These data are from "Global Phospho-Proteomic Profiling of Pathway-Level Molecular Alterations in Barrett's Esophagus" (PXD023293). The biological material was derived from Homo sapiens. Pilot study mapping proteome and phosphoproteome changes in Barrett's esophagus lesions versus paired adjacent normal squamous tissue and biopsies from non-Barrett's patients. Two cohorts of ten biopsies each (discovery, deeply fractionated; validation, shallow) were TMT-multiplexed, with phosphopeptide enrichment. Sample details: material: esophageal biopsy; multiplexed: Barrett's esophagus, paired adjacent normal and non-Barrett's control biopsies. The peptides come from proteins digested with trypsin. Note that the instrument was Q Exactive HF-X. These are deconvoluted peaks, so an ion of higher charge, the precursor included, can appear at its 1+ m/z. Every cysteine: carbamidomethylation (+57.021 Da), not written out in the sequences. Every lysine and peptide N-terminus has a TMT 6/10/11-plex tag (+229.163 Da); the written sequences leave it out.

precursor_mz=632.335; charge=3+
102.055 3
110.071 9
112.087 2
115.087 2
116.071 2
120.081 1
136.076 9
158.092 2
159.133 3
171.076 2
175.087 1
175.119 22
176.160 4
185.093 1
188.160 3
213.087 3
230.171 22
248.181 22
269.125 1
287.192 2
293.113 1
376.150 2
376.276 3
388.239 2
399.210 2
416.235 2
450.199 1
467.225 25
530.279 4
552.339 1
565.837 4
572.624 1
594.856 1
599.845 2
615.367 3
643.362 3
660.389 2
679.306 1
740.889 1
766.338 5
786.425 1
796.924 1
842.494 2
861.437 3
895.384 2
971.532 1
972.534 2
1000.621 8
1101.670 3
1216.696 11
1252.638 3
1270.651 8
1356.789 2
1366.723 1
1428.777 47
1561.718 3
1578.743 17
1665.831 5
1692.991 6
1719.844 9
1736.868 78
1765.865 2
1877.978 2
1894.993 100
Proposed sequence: GENIKESPDYER (confidence 0.99)
Elemental formula: C76[13C]8H133N19[15N]2O28
Intensity explained: 56%
Backbone bonds with an ion: 9 of 11
Protein: Aldehyde dehydrogenase family 3 member A2 (ALDH3A2, P51648)
Location: 270-281
Taxon: Homo sapiens
Neutral mass: 1893.983 Da
Peptide ends: one end was not made by the enzyme
What each peak is:
y1 175.119
y3 467.225
y5 679.306
y6 766.338
y7 895.384
y8 1252.638
b1 287.192
b2 416.235
b3 530.279
b4 643.362
b5 1000.621
b7 1216.696
b9 1428.777
y1-17 158.092
y3-17 450.199
b7-18^2 599.845
a2 388.239
a4 615.367
precursor 1894.993
internal PDY 376.150
imm(E) 102.055
imm(R-17) 112.087
imm(Y) 136.076
tag ion 230.171